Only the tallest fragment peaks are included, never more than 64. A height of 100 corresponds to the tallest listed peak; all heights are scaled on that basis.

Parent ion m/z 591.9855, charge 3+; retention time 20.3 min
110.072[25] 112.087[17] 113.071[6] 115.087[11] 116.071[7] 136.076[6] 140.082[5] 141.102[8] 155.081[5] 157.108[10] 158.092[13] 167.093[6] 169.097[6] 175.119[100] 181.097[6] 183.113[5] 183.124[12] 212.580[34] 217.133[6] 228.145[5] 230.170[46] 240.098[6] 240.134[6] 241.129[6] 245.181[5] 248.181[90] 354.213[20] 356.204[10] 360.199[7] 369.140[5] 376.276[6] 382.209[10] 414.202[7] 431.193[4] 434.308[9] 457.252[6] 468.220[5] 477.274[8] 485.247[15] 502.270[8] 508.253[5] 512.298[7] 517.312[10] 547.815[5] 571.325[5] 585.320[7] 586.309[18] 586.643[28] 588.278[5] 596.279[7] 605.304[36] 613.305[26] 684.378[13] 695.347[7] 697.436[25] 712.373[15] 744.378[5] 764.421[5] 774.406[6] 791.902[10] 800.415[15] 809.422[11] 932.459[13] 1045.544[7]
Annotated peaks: 175.119: y1; 605.304: y5; 586.643: p-NH3+++ isotope; 613.305: b5; 586.309: p-NH3+++; 112.087: imm. R-NH3; 712.373: b6; 485.247: b4; 800.415: b14++; 158.092: y1-NH3; 684.378: a6; 932.459: y8-NH3; 809.422: y14++; 791.902: b14-NH3++; 356.204: b3; 157.108: y1-H2O; 695.347: b6-NH3; 596.279: b5-NH3; 1045.544: y9-NH3; 585.320: b10++; 181.097: y3++; 457.252: a4; 588.278: y5-NH3; 744.378: y6-NH3; 508.253: y4; 468.220: b4-NH3; 228.145: b2; 431.193: int(PFAD)
What it could be:
- RAQEQVLSTRPFADR [0.99]
Formula: C75H124N26O24 | Calculated monoisotopic mass: 1772.9282 Da | Precursor error: +3.7 ppm | Explained intensity: 49% | Cleavages seen: 10 of 14 | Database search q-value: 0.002 | Order not fixed by the main ion series: L7-R10, A13-D14

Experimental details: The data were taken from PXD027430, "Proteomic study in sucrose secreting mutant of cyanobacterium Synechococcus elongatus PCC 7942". In terms of species, the sample is from Synechococcus elongatus PCC 7942 = FACHB-805. Experimental condition: strain: PCC 7942. The protease here was trypsin. The peptides were measured on Q Exactive HF.